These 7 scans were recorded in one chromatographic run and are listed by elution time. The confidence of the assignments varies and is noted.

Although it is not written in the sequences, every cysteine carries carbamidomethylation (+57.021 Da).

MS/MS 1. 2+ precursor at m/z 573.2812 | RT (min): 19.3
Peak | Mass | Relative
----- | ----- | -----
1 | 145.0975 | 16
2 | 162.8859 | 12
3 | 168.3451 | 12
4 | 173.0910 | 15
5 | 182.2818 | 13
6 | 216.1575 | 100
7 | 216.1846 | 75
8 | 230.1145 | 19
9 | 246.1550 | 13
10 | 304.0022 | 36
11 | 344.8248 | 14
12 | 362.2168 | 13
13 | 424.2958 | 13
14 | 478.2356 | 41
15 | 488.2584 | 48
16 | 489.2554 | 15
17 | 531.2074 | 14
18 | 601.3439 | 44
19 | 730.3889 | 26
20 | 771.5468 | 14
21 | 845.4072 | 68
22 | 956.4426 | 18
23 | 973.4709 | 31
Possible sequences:
- ATQDEINQAR, 0.99
Modifications: none; Intensity explained: 51%; Cleavages seen: 6 of 9
Peak identities: [(145.10, "a2"), (173.09, "b2"), (230.11, "internal TQ"), (246.16, "y2"), (478.24, "y8-18^2+"), (488.26, "y4"), (601.34, "y5"), (730.39, "y6"), (845.41, "y7"), (956.44, "y8-17"), (973.47, "y8")]

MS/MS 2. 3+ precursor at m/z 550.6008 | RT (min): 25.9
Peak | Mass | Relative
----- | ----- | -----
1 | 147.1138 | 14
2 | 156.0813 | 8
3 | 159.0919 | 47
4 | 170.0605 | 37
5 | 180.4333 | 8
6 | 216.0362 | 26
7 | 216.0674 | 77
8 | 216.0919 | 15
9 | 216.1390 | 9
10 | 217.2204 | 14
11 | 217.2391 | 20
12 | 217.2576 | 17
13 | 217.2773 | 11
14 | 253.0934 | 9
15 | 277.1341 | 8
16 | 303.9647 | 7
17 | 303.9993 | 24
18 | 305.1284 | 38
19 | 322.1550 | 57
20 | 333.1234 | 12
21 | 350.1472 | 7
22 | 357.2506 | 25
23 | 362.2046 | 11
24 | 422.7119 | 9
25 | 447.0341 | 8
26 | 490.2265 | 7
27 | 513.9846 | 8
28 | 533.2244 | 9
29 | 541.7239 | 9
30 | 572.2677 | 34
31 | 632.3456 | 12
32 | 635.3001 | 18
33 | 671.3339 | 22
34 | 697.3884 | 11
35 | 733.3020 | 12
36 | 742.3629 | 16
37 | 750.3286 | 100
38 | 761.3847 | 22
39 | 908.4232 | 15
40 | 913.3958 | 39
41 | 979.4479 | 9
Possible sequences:
- KQDEAVAM[Oxidation]EM[Oxidation]QPLK, 0.99
Modifications: oxidation on M8 and oxidation on M10; Intensity explained: 22%; Cleavages seen: 7 of 13
Peak identities: [(147.11, "y1"), (357.25, "y3"), (490.23, "y8^2+"), (572.27, "b5"), (632.35, "y5"), (671.33, "b6"), (697.39, "y6-64"), (742.36, "b7"), (761.38, "y6"), (908.42, "y7"), (979.45, "y8")]

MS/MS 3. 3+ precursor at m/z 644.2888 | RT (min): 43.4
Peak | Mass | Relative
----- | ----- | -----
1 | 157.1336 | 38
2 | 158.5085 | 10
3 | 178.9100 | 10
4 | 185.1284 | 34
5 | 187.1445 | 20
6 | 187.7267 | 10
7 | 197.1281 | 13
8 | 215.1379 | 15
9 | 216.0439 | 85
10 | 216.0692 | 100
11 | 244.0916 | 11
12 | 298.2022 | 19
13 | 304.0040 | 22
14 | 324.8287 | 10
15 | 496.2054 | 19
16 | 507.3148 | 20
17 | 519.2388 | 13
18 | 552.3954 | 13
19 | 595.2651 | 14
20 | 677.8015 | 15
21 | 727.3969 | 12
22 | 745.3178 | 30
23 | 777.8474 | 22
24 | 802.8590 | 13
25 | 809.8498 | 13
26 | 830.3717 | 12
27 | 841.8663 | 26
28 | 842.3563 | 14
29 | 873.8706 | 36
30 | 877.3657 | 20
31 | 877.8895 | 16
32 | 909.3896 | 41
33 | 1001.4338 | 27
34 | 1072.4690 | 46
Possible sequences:
- LAEQAERYDEMVDSM[Oxidation]K, 0.90
Modifications: oxidation on M15; Intensity explained: 29%; Cleavages seen: 5 of 15
Peak identities: [(157.13, "a2"), (185.13, "b2"), (496.21, "y4"), (595.27, "y5"), (745.32, "y12^2+"), (841.87, "y14-64^2+"), (873.87, "y14^2+"), (909.39, "y15^2+")]

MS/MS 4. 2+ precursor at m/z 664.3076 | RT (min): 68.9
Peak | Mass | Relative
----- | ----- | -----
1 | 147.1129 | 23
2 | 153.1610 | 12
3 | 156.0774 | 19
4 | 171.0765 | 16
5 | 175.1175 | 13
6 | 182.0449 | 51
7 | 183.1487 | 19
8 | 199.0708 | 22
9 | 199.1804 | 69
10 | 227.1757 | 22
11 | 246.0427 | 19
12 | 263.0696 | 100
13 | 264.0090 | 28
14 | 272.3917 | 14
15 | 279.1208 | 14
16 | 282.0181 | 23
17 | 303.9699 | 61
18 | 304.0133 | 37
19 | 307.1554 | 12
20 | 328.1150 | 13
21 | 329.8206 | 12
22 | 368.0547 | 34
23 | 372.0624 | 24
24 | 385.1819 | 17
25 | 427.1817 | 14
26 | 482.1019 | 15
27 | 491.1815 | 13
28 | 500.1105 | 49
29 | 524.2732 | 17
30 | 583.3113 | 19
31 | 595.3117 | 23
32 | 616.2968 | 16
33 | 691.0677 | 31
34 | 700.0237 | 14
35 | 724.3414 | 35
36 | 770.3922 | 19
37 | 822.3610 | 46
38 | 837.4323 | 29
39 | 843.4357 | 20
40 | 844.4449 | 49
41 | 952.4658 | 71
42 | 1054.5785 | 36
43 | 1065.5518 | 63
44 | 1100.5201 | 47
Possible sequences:
- DM[Oxidation]IDLEATFEK, 0.99
Modifications: oxidation on M2; Intensity explained: 29%; Cleavages seen: 6 of 10
Peak identities: [(147.11, "y1"), (199.07, "b2-64"), (263.07, "b2"), (427.18, "b4-64"), (491.18, "b4"), (524.27, "y4"), (595.31, "y5"), (837.43, "y7"), (952.47, "y8"), (1065.55, "y9")]

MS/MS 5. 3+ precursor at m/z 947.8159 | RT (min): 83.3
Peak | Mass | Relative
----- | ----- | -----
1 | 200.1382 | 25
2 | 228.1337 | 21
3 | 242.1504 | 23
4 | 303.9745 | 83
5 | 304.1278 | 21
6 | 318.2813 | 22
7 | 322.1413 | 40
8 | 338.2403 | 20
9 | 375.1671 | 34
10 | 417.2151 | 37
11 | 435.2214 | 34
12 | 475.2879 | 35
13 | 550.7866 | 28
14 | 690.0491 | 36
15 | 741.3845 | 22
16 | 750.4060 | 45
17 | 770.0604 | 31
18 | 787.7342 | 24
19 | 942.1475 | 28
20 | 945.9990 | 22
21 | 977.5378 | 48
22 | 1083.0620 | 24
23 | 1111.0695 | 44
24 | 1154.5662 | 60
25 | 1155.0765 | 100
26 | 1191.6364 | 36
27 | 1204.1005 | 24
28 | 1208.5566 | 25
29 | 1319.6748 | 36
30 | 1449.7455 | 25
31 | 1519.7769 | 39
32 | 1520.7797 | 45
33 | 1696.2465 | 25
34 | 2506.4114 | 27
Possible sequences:
- GYTLVSGGTDNHLVLVDLRPQGMDGAR, 0.60
- something else, 0.40
Peak identities: [(304.13, "b3-18"), (322.14, "b3"), (417.22, "b4-18"), (435.22, "b4"), (550.79, "y10^2+"), (942.15, "prec-17^3+"), (946.00, "y17^2+"), (1111.07, "y21^2+"), (1154.57, "y22^2+"), (1155.08, "y22^2+ 13C"), (1204.10, "y23^2+")]
Probable co-eluting peptide: NLM[Oxidation]AEENVNIFQSLQK/2 at m/z 947.47, with b2 228.13, b3 375.17, y4 475.29, y8 977.54, y13 1519.78

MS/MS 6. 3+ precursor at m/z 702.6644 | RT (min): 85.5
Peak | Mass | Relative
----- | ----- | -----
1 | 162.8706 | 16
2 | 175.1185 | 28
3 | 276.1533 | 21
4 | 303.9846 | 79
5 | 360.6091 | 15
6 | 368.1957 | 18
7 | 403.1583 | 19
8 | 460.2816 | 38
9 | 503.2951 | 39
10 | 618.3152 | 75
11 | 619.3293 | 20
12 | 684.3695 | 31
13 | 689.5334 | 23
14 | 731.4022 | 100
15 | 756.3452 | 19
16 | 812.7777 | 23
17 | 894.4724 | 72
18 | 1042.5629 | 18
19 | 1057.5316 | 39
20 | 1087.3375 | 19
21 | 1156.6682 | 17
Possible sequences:
- EYQLNDSAQYYLDSLQR, 0.90
Modifications: none; Intensity explained: 51%; Cleavages seen: 6 of 16
Peak identities: [(175.12, "y1"), (403.16, "b3-18"), (503.30, "y4"), (618.32, "y5"), (731.40, "y6"), (894.47, "y7"), (1057.53, "y8")]

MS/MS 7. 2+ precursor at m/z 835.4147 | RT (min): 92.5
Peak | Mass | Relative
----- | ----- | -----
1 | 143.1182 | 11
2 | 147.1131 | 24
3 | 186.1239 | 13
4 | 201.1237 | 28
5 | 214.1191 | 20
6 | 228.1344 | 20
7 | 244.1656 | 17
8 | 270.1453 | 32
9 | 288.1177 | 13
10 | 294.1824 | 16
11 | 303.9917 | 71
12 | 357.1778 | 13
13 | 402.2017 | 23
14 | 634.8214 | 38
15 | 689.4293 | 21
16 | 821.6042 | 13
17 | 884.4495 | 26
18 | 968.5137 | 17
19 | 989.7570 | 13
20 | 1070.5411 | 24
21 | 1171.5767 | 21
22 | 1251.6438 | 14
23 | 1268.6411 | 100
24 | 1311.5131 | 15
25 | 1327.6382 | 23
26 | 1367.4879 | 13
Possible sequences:
- SSLNPTWNESFIFK, 0.90
Modifications: none; Intensity explained: 55%; Cleavages seen: 6 of 13
Peak identities: [(147.11, "y1"), (201.12, "internal SL"), (228.13, "internal LN"), (270.15, "b3-18"), (294.18, "y2"), (402.20, "b4"), (634.82, "y10^2+"), (884.45, "y7"), (1070.54, "y8"), (1171.58, "y9"), (1268.64, "y10")]

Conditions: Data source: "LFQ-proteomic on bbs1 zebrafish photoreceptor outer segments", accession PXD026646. The sample comes from Danio rerio. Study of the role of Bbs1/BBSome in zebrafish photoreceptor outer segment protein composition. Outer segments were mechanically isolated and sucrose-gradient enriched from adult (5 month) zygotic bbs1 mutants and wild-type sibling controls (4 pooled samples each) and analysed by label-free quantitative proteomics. Recorded for this sample: material: photoreceptor outer segments (retina); genotype: bbs1 knockout; time: adult, 5 months; extract: sucrose gradient enriched outer segments. Protease: trypsin. Measured on Q Exactive HF (HCD).